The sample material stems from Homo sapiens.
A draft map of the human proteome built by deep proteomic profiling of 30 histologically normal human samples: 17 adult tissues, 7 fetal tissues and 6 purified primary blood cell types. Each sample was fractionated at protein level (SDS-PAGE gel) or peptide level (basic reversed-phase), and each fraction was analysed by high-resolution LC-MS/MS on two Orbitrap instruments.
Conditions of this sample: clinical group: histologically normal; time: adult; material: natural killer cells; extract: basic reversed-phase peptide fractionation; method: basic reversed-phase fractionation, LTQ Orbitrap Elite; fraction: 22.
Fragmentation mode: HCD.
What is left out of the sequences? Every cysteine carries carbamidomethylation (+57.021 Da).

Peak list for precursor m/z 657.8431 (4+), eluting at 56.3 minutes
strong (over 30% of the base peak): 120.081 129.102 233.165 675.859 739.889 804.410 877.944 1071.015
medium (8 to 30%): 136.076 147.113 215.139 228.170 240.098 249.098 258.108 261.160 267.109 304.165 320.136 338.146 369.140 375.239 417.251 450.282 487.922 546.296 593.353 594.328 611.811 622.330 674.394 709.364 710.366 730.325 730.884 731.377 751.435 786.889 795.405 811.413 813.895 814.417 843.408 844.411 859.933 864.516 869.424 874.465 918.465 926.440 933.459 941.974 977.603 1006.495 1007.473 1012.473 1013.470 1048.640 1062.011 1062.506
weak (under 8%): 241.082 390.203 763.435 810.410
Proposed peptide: VKFIEEQFEQYLRDESGLNRK (secure, 99%)
Mods: none
Chemical formula: C117H182N32O37
Monoisotopic mass: 2627.3344 Da
Precursor error: +3.4 ppm
Protein match: Septin-1 (SEPTIN1, Q8WYJ6)
Protein positions: 112-132
Neutral mass: 2627.343 Da
Order not shown by the fragments: V1-K2, L12-R13, D14-E15, S16-R20
Annotated peaks: 120.081 (immonium F) | 129.102 (y1-H2O) | 136.076 (immonium Y) | 147.113 (y1) | 228.170 (b2) | 233.165 (int. FI-CO) | 240.098 (int. EQ-H2O) | 258.108 (int. EQ) | 261.160 (int. FI) | 375.239 (b3) | 390.203 (int. FIE) | 594.328 (y10(2+)) | 674.394 (y6) | 675.859 (y11(2+)) | 730.884 (y12-H2O(2+)) | 731.377 (y12-NH3(2+)) | 739.889 (y12(2+)) | 795.405 (y13-H2O(2+)) | 804.410 (y13(2+)) | 869.424 (y14-NH3(2+)) | 874.465 (b7) | 877.944 (y14(2+)) | 918.465 (y8) | 933.459 (y15-NH3(2+)) | 941.974 (y15(2+)) | 1006.495 (y16(2+)) | 1062.011 (y17-H2O(2+)) | 1062.506 (y17-NH3(2+)) | 1071.015 (y17(2+))